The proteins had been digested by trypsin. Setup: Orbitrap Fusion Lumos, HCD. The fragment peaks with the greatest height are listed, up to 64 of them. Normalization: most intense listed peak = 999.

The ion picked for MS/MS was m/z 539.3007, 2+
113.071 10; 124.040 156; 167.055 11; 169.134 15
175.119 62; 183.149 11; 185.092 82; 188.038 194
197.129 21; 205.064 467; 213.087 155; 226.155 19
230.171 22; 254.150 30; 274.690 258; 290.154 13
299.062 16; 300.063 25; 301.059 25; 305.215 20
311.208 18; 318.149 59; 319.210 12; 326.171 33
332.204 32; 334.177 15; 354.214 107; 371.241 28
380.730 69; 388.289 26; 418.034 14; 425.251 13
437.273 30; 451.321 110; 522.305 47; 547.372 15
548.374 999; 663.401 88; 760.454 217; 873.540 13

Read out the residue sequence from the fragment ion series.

A neutral mass of 1076.587 Da follows from the precursor at m/z 539.3007 with charge 2+.

y series, read from the C-terminus, beginning at water plus a proton (19.018):
y1 451.321: +432.303 = K(+304.21)
y2 548.374: +97.053 = P
y3 663.401: +115.027 = D
y4 760.454: +97.053 = P
y5 873.540: +113.086 = L/I
Whole peptide (MH+) minus the last y ion: 204.05 = a gap consistent with G + M(+15.99)

b ladder from the N-terminus, baseline proton = 1.007:
b2 205.064: +204.057 = a gap consistent with G + M(+15.99)
b3 318.149: +113.085 = L/I

So far the sequence reads <gap 204.057>LPDPK(tmtpro), with masses in place of the unread parts. L = Leu or Ile.

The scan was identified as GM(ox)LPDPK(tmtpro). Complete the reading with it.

GM(ox) weighs 204.057, for the gap of 204.057.
The whole peptide comes to 1076.586 Da, against 1076.587 measured.

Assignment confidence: firm
Fragment assignments: {"internal-PD-28": 185.092, "b2": 205.064, "internal-PD": 213.087, "b3-64": 254.150, "a3": 290.154, "tag ion": 305.215, "b3": 318.149, "internal-LPD": 326.171, "y4^2+": 380.730, "y5^2+": 437.273, "y1": 451.321, "y2": 548.374, "y3": 663.401, "y4": 760.454, "y5": 873.540}